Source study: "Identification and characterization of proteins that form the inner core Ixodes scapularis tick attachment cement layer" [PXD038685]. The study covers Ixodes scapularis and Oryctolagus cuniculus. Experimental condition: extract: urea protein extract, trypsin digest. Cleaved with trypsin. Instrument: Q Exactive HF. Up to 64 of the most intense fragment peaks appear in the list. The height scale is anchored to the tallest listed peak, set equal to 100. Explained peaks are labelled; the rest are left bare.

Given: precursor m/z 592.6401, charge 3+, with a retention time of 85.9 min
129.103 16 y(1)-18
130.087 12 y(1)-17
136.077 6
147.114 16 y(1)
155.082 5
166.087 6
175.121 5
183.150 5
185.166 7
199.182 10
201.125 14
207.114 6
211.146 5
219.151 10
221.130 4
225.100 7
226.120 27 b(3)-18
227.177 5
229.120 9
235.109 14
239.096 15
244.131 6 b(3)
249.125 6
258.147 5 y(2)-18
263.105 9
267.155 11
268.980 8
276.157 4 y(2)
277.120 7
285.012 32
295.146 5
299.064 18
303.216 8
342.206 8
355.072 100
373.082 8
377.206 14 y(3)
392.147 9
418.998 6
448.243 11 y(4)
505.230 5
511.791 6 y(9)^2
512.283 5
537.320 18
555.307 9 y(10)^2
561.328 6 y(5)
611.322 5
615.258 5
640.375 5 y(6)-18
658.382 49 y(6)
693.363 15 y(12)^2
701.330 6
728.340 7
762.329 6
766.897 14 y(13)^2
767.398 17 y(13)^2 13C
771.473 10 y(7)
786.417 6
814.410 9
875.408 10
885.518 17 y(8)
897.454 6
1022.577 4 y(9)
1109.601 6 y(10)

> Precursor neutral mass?
1774.898 Da. Working: subtract the proton mass 1.00728 from the m/z, then multiply by 3.

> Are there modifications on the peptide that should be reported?
None.

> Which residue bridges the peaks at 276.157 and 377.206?
The spacing comes out at 101.049. That corresponds to threonine (T), residue mass 101.048.

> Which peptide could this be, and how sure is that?
GSVFFESHNLPLATEK
Certainty: almost certain
Not ruled out: none found

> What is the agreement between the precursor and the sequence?
Calculated m/z: 592.6369; error: +5.3 ppm.

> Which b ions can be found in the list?
b3.

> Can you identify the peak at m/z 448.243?
Identity of m/z 448.243: y(4) - the last 4 residues (ATEK), charge 1+.

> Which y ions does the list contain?
y1, y2, y3, y4, y5, y6, y7, y8, y9, y10, y12 and y13.